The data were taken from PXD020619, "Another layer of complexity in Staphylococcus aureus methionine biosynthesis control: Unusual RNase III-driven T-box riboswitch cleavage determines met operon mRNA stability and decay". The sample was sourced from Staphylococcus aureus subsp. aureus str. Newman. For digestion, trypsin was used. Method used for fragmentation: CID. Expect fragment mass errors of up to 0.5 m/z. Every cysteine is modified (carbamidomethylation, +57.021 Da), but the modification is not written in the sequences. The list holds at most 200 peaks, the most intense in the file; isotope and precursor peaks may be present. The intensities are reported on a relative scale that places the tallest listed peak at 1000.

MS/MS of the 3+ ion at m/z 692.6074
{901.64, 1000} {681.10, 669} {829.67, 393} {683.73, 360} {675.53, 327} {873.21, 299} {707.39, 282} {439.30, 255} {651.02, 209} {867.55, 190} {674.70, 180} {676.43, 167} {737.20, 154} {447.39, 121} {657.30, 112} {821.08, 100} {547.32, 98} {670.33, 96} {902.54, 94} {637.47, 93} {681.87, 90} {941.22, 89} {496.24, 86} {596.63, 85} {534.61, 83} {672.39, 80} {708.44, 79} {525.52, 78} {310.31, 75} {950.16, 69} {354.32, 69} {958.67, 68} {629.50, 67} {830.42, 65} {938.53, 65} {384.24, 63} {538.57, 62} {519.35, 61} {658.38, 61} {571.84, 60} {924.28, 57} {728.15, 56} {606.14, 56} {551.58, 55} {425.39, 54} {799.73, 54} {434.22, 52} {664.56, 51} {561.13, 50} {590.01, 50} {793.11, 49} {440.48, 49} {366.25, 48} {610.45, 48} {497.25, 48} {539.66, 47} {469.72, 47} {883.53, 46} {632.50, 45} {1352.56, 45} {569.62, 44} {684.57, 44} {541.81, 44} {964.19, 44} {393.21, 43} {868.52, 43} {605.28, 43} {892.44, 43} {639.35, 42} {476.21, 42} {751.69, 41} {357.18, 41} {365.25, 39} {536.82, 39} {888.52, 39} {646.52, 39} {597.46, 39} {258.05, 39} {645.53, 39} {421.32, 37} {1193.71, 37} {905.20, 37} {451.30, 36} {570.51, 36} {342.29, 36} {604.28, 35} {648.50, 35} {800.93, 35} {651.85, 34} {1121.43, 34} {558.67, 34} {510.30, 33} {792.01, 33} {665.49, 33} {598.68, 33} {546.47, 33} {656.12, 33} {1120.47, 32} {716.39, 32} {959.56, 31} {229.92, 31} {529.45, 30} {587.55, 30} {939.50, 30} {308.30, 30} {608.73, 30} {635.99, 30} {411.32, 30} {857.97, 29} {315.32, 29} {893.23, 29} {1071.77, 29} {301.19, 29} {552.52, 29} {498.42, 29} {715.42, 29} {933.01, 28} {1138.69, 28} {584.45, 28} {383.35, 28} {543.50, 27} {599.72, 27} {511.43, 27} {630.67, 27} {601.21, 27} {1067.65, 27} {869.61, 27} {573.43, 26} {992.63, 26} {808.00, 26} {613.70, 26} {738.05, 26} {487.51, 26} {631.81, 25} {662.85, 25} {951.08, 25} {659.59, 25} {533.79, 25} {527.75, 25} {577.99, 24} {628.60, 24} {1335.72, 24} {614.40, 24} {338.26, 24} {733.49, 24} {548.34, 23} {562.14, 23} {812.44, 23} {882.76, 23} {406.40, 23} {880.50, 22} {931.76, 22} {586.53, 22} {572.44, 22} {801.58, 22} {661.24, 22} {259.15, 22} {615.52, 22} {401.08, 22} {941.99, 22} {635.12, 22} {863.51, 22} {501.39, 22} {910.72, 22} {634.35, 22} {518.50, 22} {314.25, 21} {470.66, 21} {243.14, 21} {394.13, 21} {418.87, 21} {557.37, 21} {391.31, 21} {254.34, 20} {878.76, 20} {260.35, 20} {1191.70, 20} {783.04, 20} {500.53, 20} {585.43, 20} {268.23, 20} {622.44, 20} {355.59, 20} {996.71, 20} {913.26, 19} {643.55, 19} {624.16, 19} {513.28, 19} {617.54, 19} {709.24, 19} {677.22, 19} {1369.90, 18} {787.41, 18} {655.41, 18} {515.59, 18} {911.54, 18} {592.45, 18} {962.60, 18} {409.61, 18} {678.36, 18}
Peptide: CNGSGQEFEEACPTCHGK(+8)
Posterior probability: 99%
PTMs: a heavy SILAC label on K18
Molecular formula: C75[13C]6H122N24[15N]2O32S3
Precursor mass error: -0.9 ppm
Bond coverage: 8 of 17
Protein: Chaperone protein DnaJ (dnaJ, A6QHC2)
Position in protein: 195-212
Organism: Staphylococcus aureus
Precursor neutral mass: 2074.800 Da
Fragment annotation: y16^2+ (901.64), y14^2+ (829.67), y15^2+ (873.21), y6 (707.39), y7 (867.55), y12^2+ (737.20), b9-18^2+ (496.24), b11-18^2+ or b11-17^2+ (596.63), y9^2+ or y13^3+ (534.61), y11^2+ (672.39), y6 13C (708.44), y7 13C (868.52), b5 (476.21), b6 (604.28)